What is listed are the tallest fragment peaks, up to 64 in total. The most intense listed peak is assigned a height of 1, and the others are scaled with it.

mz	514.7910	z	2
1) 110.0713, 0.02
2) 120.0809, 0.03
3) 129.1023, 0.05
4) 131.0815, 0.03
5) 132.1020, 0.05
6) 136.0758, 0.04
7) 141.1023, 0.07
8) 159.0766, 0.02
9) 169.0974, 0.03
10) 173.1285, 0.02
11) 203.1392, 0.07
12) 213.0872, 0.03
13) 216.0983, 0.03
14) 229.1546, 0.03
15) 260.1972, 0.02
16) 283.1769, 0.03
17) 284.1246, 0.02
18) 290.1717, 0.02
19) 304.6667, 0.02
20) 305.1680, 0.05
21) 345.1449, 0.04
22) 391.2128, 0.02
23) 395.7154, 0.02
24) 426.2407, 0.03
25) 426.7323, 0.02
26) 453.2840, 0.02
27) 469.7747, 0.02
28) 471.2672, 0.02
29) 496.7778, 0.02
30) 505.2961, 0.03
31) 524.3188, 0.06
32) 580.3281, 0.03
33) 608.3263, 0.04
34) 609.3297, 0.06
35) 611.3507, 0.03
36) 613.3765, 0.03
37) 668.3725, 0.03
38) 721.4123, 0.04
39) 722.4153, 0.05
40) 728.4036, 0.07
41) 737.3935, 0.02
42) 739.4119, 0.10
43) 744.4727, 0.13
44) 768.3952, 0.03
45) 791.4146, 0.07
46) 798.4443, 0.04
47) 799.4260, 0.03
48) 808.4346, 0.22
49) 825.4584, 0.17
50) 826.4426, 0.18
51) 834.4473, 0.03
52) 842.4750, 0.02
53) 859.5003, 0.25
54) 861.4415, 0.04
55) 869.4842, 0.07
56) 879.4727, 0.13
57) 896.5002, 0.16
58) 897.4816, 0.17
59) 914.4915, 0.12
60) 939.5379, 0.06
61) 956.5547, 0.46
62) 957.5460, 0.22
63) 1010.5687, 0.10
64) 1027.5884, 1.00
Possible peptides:
  APGKGLSQSAL (confidence 0.99)
Elemental formula: C44H77N13O15 | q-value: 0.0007 | Protein match: Small ribosomal subunit protein uS15 (RPS13, P62277) | Protein positions: 6-16
Ions assigned: y1 at 132.1020, y2 at 203.1392, y3 at 290.1717, y10 at 957.5460, b2 at 169.0974, b6 at 524.3188, b7 at 611.3507, b8 at 739.4119, b9 at 826.4426, b10 at 897.4816, y9-H2O at 842.4750, b9-H2O at 808.4346, b10-H2O at 879.4727, a2 at 141.1023, a9 at 798.4443, a10 at 869.4842, int PGK at 283.1769, int PGKGL at 453.2840
Probably co-isolated: APDSQRLKL, 2+, precursor 514.30. Ions: y2 at 260.1972, b3 at 284.1246, y6 at 744.4727, b7 at 768.3952, y7 at 859.5003, b8 at 896.5002, y8 at 956.5547

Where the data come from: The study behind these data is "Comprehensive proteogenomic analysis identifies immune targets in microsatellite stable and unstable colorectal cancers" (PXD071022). The sample is from Homo sapiens. Frozen tumour tissue was homogenised and lysed in CHAPS. MHC I complexes were immunoprecipitated with W6/32, eluted with acid and peptides desalted on C18 stage tips. Runs used a nanoLC Aurora 25 cm C18 column with a 106 min gradient on an Orbitrap Ascend in DDA mode. No protease step here; the peptides were measured undigested. Instrument: Orbitrap Ascend.